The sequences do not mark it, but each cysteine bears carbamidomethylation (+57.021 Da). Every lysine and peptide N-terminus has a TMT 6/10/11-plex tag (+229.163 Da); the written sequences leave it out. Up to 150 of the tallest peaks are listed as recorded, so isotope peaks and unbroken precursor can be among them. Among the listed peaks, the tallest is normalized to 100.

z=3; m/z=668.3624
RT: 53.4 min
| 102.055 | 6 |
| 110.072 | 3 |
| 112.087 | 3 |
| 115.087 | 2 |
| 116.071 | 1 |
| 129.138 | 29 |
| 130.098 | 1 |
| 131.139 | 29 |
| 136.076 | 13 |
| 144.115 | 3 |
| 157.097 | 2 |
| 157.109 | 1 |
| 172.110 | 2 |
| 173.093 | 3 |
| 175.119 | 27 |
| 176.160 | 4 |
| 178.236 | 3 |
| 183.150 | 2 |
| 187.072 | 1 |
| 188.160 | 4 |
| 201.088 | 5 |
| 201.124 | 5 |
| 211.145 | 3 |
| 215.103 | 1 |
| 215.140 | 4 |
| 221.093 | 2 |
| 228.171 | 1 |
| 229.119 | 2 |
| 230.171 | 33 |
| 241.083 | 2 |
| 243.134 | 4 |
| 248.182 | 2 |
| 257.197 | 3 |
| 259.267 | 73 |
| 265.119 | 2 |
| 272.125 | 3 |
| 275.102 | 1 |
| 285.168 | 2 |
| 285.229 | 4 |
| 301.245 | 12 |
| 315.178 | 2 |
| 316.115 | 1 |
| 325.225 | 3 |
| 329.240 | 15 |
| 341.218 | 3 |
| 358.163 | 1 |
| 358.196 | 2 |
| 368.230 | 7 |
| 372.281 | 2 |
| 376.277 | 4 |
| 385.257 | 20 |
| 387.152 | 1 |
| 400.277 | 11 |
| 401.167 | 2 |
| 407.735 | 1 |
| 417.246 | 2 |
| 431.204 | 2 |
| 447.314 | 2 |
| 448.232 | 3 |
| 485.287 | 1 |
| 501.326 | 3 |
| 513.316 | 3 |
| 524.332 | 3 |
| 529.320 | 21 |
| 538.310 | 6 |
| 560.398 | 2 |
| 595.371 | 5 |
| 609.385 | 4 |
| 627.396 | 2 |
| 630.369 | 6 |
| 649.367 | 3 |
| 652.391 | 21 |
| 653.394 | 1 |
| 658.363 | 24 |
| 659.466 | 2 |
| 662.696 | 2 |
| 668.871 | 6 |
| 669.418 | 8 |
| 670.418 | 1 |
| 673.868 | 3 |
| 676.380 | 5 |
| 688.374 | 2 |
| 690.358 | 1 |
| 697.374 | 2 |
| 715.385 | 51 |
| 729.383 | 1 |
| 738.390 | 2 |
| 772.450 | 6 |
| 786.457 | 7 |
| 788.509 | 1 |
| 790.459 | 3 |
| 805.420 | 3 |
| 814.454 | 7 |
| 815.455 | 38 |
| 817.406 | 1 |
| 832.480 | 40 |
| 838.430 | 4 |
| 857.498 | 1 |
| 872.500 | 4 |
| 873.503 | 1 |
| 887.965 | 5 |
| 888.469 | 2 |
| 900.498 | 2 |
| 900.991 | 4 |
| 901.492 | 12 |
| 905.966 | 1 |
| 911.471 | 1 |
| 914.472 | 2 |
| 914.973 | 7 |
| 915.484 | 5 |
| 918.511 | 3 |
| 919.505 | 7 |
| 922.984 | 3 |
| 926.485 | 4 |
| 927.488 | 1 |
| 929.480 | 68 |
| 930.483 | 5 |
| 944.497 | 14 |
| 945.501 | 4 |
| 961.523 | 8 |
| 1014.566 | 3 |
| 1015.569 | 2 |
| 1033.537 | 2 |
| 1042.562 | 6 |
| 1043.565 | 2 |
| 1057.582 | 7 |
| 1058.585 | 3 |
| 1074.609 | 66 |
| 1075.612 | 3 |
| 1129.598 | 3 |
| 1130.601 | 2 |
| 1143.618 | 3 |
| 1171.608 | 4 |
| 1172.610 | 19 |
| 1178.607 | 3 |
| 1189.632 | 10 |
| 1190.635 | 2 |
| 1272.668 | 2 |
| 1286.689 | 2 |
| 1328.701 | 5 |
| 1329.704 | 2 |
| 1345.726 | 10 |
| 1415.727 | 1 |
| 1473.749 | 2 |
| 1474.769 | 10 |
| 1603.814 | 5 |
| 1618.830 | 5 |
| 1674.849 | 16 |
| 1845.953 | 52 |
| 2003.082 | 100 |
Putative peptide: VAEEGVDLEYGARPLR
Posterior probability: 99%
Runners-up: none in contention
Mods: only the fixed ones
Elemental formula: C85[13C]4H144N23[15N]O28
Precursor mass error: -1.6 ppm
Intensity explained: 72%
Bonds covered: 11 of 15
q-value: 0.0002
Protein's organism: Bacillus subtilis
Fragment assignments: 102.055 (imm(E)), 112.087 (imm(R-NH3)), 129.138 (reporter), 131.139 (reporter), 136.076 (imm(Y)), 157.097 (internal-GV), 157.109 (y1-H2O), 173.093 (internal-AE-CO), 175.119 (y1), 183.150 (internal-PL-CO), 187.072 (internal-EG), 201.088 (internal-AE), 201.124 (internal-DL-CO), 211.145 (internal-PL), 215.103 (internal-VD), 215.140 (internal-LE-CO), 221.093 (internal-YG), 229.119 (internal-DL), 230.171 (cleaved tag), 243.134 (internal-LE), 272.125 (internal-GVD), 285.168 (internal-GAR), 301.245 (a1), 316.115 (internal-EEG), 329.240 (b1), 358.163 (internal-DLE), 368.230 (y3-NH3), 372.281 (a2), 385.257 (y3), 387.152 (internal-AEEG), 400.277 (b2), 401.167 (internal-EGVD), 448.232 (internal-YGAR), 501.326 (a3), 524.332 (y4-NH3), 529.320 (b3), 595.371 (y5-NH3), 630.369 (a4), 652.391 (y6-NH3), 653.394 (y6-NH3 iso1), 658.363 (b4), 662.696 (precursor-NH3+++), 697.374 (b5-H2O), 715.385 (b5), 786.457 (a6), 814.454 (b6), 815.455 (y7-NH3), 832.480 (y7), 911.471 (b7-H2O), 929.480 (b7), 930.483 (b7 iso1), 944.497 (y8-NH3), 945.501 (y8-NH3 iso1), 961.523 (y8), 1014.566 (a8), 1015.569 (a8 iso1), 1042.562 (b8), 1043.565 (b8 iso1), 1057.582 (y9-NH3), 1058.585 (y9-NH3 iso1), 1074.609 (y9), 1075.612 (y9 iso1), 1143.618 (a9), 1171.608 (b9), 1172.610 (y10-NH3), 1189.632 (y10), 1190.635 (y10 iso1), 1328.701 (y12-NH3), 1329.704 (y12-NH3 iso1), 1345.726 (y12), 1474.769 (y13), 1603.814 (y14), 1618.830 (b13), 1674.849 (y15), 2003.082 (precursor)

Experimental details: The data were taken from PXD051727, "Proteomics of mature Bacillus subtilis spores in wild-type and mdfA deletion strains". Species sampled: Bacillus subtilis PY79. Digestion was done with trypsin. Source instrument: Orbitrap Fusion.